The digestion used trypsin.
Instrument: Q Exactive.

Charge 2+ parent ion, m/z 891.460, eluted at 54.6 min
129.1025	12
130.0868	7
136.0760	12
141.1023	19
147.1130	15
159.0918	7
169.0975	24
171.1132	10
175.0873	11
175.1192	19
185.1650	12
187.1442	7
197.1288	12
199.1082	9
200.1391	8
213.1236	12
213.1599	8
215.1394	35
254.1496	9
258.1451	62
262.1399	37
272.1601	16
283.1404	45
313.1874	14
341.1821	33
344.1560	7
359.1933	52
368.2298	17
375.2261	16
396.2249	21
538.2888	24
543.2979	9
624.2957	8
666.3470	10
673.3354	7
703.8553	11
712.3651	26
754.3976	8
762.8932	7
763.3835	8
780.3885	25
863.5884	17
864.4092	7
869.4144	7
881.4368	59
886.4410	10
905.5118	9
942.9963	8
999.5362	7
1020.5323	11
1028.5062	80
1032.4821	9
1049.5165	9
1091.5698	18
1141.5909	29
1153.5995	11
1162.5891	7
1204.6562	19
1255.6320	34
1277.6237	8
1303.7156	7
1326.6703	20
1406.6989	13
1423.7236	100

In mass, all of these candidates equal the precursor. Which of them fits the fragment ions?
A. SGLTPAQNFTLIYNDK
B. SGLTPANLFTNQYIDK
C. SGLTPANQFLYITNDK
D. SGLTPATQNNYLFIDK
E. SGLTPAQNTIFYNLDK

SGLTPANLFTNQYIDK, listed as B.

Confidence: confident, 99%
Fragment ions:
  129.1025 y(1)-H2O
  130.0868 y(1)-NH3
  136.0760 imm(Y)
  141.1023 int PA-CO
  147.1130 y(1)
  169.0975 int PA
  171.1132 int GL
  187.1442 int LT-CO
  197.1288 int LT-H2O
  199.1082 int TP
  215.1394 int LT
  254.1496 int GLT-H2O
  258.1451 b(3)
  262.1399 y(2)
  272.1601 int GLT
  283.1404 int PAN
  341.1821 b(4)-H2O
  344.1560 int TNQ
  359.1933 b(4)
  375.2261 y(3)
  396.2249 int PANL
  538.2888 y(4)
  624.2957 b(7)-NH3
  666.3470 y(5)
  703.8553 y(12)-NH3^2+
  712.3651 y(12)^2+
  762.8932 y(13)^2+
  780.3885 y(6)
  864.4092 y(7)-NH3
  881.4368 y(7)
  1028.5062 y(8)
  1141.5909 y(9)
  1255.6320 y(10)
  1326.6703 y(11)
  1406.6989 y(12)-NH3
  1423.7236 y(12)